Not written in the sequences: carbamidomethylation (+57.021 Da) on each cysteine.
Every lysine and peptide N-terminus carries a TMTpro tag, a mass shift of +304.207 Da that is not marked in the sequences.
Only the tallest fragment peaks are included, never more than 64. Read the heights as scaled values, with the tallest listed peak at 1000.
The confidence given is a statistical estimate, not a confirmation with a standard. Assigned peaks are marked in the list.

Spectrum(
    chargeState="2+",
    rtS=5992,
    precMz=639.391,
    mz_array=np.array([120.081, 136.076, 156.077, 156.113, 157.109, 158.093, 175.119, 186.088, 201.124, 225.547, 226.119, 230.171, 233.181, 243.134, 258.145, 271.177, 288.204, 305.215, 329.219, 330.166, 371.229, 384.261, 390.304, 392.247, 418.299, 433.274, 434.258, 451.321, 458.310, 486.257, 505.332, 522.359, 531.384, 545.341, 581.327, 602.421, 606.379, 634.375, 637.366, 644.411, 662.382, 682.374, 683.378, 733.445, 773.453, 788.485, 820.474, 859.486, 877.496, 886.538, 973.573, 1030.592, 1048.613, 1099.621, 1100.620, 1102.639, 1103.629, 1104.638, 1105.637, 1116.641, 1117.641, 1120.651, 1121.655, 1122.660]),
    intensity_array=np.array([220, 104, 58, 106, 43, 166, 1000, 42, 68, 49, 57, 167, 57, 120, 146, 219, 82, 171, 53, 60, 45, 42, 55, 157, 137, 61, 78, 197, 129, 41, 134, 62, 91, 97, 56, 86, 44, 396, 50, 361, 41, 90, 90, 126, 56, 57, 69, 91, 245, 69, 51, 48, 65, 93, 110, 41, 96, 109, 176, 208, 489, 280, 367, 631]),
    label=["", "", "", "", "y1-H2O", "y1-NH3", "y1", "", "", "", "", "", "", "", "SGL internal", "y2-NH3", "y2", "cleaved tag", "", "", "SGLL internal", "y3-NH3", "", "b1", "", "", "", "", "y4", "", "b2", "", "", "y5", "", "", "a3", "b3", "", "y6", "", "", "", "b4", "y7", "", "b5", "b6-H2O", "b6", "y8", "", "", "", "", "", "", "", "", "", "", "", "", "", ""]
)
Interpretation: SLEVSGLLR
Reliability: 0.99
Modified residues: only the fixed ones; Neutral mass: 1276.767 Da; Stretches of unproven order: none

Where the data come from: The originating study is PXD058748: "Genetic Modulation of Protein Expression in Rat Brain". The sample derives from Rattus norvegicus. Conditions of this sample: material: whole brain. Proteolysis: trypsin. Fragmentation: HCD; instrument: Orbitrap Fusion.